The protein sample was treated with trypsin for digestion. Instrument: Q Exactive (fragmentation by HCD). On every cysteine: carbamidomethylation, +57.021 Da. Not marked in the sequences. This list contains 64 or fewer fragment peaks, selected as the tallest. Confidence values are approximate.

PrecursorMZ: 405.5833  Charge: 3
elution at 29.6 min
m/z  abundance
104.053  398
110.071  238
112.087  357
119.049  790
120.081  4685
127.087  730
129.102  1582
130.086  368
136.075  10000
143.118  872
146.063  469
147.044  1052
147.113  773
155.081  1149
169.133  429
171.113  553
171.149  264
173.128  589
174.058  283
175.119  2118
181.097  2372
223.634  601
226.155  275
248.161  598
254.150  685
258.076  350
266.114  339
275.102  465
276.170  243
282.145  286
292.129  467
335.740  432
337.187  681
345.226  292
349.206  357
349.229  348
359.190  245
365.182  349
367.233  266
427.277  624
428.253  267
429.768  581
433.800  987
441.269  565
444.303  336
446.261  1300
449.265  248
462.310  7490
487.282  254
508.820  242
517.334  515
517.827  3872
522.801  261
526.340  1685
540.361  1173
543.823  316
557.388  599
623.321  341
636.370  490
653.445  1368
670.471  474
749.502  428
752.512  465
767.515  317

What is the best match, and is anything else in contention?
YQGPVLLIRR
P(correct): 99%

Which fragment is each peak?
175.119: y1 | 444.303: y3 | 557.388: y4 | 670.471: y5 | 335.740: y5²⁺ | 433.800: y7²⁺ | 462.310: y8²⁺ | 526.340: y9²⁺ | 292.129: b2 | 427.277: y3-NH3 | 540.361: y4-NH3 | 653.445: y5-NH3 | 752.512: y6-NH3 | 517.827: y9-NH3²⁺ | 275.102: b2-NH3 | 127.087: internal GP-CO | 155.081: internal GP | 254.150: internal GPV | 367.233: internal GPVL | 112.087: imm. R-NH3 | 136.075: imm. Y

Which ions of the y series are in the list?
y1, y3, y4, y5, y7, y8 and y9.

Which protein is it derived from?
Phosphatidylserine lipase ABHD16A (ABHD16A, O95870), residues 418 to 427.